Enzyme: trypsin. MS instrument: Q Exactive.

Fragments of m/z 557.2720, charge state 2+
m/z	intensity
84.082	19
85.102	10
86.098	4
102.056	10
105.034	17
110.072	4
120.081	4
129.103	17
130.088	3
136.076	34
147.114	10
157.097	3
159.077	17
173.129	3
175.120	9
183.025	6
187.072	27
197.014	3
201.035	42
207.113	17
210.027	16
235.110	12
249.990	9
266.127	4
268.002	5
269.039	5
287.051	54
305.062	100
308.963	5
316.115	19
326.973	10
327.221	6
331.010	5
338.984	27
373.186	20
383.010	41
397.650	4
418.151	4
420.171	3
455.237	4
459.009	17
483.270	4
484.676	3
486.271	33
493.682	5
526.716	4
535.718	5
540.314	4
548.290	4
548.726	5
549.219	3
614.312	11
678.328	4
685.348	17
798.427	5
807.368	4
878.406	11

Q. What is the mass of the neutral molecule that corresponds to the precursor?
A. Applying (m/z − 1.00728) × 2 yields 1112.529 Da.

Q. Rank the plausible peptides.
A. DAELAMHQAK (confidence 99%)

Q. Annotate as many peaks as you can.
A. 84.082 (imm K-NH3) | 86.098 (imm L/I) | 102.056 (imm E) | 110.072 (imm H) | 129.103 (y1-H2O) | 130.088 (y1-NH3) | 147.114 (y1) | 159.077 (a2) | 187.072 (b2) | 316.115 (b3) | 455.237 (y8-H2O 2+) | 483.270 (y4) | 614.312 (y5) | 685.348 (y6) | 798.427 (y7)